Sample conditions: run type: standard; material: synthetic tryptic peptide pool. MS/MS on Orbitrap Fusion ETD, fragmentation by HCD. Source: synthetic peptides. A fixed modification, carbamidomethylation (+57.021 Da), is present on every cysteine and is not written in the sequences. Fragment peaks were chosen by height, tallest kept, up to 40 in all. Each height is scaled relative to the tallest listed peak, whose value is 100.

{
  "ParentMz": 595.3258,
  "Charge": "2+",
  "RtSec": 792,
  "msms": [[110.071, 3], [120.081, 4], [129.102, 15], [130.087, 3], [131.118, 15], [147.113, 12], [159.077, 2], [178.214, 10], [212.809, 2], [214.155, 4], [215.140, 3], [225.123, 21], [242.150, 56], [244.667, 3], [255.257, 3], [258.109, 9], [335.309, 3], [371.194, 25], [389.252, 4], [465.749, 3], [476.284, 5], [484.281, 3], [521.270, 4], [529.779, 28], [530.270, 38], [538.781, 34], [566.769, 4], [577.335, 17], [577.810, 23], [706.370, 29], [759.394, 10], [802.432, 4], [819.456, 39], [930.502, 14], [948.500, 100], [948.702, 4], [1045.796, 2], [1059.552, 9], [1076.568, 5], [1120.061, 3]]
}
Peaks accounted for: y1 +K at 147.113, y3 +NK at 389.252, y4 +S at 476.284, y5 +T at 577.335, y6 +E at 706.370, y7 +L at 819.456, y8 +E at 948.500, y9 +Q at 1076.568, y9(2+) at 538.781, b2 +IQ at 242.150, b3 +E at 371.194, b4 +L at 484.281, y1-18 at 129.102, y1-17 at 130.087, y7-17 at 802.432, y8-18 at 930.502, y8-18(2+) at 465.749, y9-17 at 1059.552, y9-18(2+) at 529.779, y9-17(2+) at 530.270, b2-17 at 225.123, a2 at 214.155, int(QE) at 258.109
Assignment: IQELETSNKK
Certainty: 0.99
Cleavages seen: 8 of 9
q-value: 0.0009
Precursor neutral mass: 1188.637 Da